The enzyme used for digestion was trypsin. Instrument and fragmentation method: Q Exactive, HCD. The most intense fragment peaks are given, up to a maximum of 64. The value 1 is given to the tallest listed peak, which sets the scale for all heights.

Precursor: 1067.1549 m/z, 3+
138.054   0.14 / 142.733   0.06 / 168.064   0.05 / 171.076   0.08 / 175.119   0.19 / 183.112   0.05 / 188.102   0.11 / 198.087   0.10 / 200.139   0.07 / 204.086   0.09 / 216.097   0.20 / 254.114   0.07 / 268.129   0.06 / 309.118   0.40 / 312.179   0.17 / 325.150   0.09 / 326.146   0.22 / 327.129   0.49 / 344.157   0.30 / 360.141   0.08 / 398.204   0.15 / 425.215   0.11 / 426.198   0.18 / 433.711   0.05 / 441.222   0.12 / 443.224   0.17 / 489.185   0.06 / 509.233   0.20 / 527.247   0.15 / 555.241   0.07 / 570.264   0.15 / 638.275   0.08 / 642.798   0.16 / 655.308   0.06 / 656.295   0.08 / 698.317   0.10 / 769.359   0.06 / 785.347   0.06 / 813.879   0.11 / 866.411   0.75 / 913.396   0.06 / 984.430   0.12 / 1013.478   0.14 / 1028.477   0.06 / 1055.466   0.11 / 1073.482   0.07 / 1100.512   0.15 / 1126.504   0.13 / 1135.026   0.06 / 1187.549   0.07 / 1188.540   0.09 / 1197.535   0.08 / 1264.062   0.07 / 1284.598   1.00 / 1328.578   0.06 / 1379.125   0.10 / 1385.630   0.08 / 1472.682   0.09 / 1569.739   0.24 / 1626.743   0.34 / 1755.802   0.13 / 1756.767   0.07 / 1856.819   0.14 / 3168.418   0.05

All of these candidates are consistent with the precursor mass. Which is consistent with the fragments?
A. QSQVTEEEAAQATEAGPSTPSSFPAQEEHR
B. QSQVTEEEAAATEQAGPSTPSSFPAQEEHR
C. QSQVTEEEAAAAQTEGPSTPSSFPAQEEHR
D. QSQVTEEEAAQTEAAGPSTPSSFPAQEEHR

C, peptide QSQVTEEEAAAAQTEGPSTPSSFPAQEEHR. The b and y ion matches total 26 for A, 27 for B, 29 for C and 26 for D.

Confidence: 99%
Assigned peaks: 1284.598 (y(11)+), 866.411 (y(7)+), 327.129 (b(3)-NH3+), 1626.743 (y(15)+), 344.157 (b(3)+), 1569.739 (y(14)+), 326.146 (b(3)-H2O+), 216.097 (b(2)+), 175.119 (y(1)+), 426.198 (b(4)-NH3+), 312.179 (y(2)+), 443.224 (b(4)+), 642.798 (y(11)++), 1100.512 (y(9)+), 527.247 (b(5)-NH3+), 570.264 (y(4)+), 1013.478 (y(8)+), 1856.819 (y(17)+), 1755.802 (y(16)+), 1126.504 (b(11)-H2O+), 441.222 (y(3)+), 984.430 (b(9)-H2O+), 425.215 (b(4)-H2O+), 188.102 (a(2)+), 813.879 (y(15)++), 1055.466 (b(10)-H2O+), 1379.125 (y(26)++), 198.087 (b(2)-H2O+), 698.317 (y(5)+), 1472.682 (y(13)+), 1385.630 (y(12)+), 360.141 (int. TEE), 656.295 (b(6)-NH3+), 1197.535 (b(12)-H2O+), 1187.549 (y(10)+), 1264.062 (y(24)++), 1073.482 (b(10)+), 555.241 (int. PAQEE), 655.308 (b(6)-H2O+), 769.359 (y(6)+), 1028.477 (y(19)++), 913.396 (b(8)-H2O+), 489.185 (int. TEEE), 1135.026 (y(22)++), 1328.578 (y(25)++), 433.711 (y(7)++)